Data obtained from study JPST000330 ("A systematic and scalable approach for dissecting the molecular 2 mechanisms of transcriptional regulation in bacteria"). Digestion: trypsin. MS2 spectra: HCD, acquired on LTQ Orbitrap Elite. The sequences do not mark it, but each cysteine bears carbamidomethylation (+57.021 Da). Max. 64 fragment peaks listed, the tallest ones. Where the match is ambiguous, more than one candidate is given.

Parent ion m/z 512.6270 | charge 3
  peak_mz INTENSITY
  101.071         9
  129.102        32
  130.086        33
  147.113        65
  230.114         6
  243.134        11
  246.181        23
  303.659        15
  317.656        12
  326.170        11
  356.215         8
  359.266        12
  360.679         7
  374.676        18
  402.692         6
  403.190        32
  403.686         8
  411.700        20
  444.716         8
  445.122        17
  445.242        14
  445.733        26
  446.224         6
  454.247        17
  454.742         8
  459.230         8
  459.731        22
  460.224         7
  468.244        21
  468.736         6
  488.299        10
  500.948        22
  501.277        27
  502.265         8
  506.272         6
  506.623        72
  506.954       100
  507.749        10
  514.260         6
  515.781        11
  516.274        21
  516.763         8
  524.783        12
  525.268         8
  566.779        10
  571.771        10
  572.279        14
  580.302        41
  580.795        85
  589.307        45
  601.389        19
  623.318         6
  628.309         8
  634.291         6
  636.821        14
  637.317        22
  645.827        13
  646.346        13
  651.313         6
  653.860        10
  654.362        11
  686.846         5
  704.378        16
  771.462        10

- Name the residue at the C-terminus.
  Lysine (K).

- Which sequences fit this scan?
  QTQRHNGIIELVK
Conf.: 99%
Also possible: none in contention

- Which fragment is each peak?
  precursor-NH3+++ 506.954
b10-NH3++ 580.795
precursor-H2O+++ 506.623
y1 147.113
b10++ 589.307
b10-H2O++ 580.302
y1-NH3 130.086
y1-H2O 129.102
b7-NH3++ 403.190
y2 246.181
b11-NH3++ 637.317
b8-NH3++ 459.731
b9-NH3++ 516.274
b8++ 468.244
b7++ 411.700
y5 601.389
b6-NH3++ 374.676
b11-H2O++ 636.821
b11++ 645.827
b9++ 524.783
y3 359.266
b5-NH3++ 317.656
y11++ isotope 654.362
internal IE 243.134
b5++ 326.170
b9-H2O++ 515.781
y4 488.299
y11++ 653.860
a1 101.071
internal IIE 356.215
b7-NH3++ isotope 403.686
b8-H2O++ 459.230
b8-NH3++ isotope 460.224
b5-NH3 634.291
b5 651.313
b2 230.114
b4 514.260
b7-H2O++ 402.692
b12-NH3++ 686.846